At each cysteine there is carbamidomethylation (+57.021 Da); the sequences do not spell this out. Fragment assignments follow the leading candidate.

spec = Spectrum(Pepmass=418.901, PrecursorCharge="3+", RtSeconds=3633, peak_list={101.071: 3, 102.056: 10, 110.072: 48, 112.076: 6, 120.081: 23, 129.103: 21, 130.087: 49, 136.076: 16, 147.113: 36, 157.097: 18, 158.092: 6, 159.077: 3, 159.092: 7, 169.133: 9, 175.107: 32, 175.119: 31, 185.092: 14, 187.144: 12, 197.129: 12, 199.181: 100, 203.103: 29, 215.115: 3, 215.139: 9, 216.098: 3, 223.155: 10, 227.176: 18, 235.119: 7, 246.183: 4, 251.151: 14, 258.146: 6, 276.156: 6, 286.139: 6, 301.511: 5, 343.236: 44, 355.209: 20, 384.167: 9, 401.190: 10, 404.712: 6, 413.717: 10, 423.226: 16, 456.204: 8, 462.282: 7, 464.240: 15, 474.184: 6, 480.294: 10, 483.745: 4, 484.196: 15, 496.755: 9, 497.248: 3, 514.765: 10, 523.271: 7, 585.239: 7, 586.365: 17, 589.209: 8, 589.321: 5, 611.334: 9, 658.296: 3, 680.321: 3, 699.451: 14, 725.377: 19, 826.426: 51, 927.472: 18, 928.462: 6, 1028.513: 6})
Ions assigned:
| m/z | ion |
|---|---|
| 147.113 | y1 +K |
| 246.183 | y2 +V |
| 343.236 | y3 +P |
| 480.294 | y4 +H |
| 611.334 | y5 +M |
| 725.377 | y6 +N |
| 826.426 | y7 +T |
| 413.717 | y7++ |
| 927.472 | y8 +T |
| 464.240 | y8++ |
| 1028.513 | y9 +T |
| 514.765 | y9++ |
| 227.176 | b2 +II |
| 129.103 | y1-H2O |
| 130.087 | y1-NH3 |
| 462.282 | y4-H2O |
| 404.712 | y7-H2O++ |
| 199.181 | a2 |
| 169.133 | internal-PV-CO |
| 175.107 | internal-TT-CO |
| 185.092 | internal-TT-H2O |
| 187.144 | internal-IT-CO |
| 197.129 | internal-PV |
| 203.103 | internal-TT |
| 215.139 | internal-IT |
| 216.098 | internal-TN |
| 235.119 | internal-HP |
| 484.196 | internal-TNMH |
| 110.072 | imm. H |
Assignment: IITTTNMHPVK
Estimated confidence: 99%
Modifications: none | Formula: C55H95N15O16S | Matched intensity: 66% | Bond coverage: 9 of 10 | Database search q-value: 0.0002 | Organism: Gallus gallus | Order not fixed by the main ion series: none

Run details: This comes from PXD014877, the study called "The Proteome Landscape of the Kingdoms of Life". Conditions of this sample: organism: Gallus gallus; fraction: high-pH fraction 7. Digestion of the proteins employed trypsin. Instrument used: Q Exactive. Fragmentation used: HCD.